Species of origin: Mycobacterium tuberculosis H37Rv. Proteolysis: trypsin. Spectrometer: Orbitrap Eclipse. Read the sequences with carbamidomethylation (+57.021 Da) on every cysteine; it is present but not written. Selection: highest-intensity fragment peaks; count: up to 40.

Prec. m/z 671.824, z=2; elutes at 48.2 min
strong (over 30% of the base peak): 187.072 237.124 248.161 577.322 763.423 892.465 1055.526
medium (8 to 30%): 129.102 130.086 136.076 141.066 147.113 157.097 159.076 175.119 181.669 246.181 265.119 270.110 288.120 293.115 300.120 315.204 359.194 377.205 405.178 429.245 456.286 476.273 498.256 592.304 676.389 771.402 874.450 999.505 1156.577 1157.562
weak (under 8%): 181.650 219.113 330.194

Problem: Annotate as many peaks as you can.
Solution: 129.10 y1-H2O; 130.09 y1-NH3; 136.08 imm. Y; 147.11 y1; 159.08 a2; 187.07 b2; 237.12 int TY-CO; 248.16 y2; 265.12 int TY; 270.11 b3-H2O; 288.12 b3; 293.12 int YE; 359.19 y3-H2O; 377.21 y3; 476.27 y4; 577.32 y5; 676.39 y6; 763.42 y7; 874.45 y8-H2O; 892.47 y8; 1055.53 y9; 1156.58 y10

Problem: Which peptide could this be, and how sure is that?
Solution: GETYESVTVETK (prob. 99%)

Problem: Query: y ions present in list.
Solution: y1, y2, y3, y4, y5, y6, y7, y8, y9 and y10.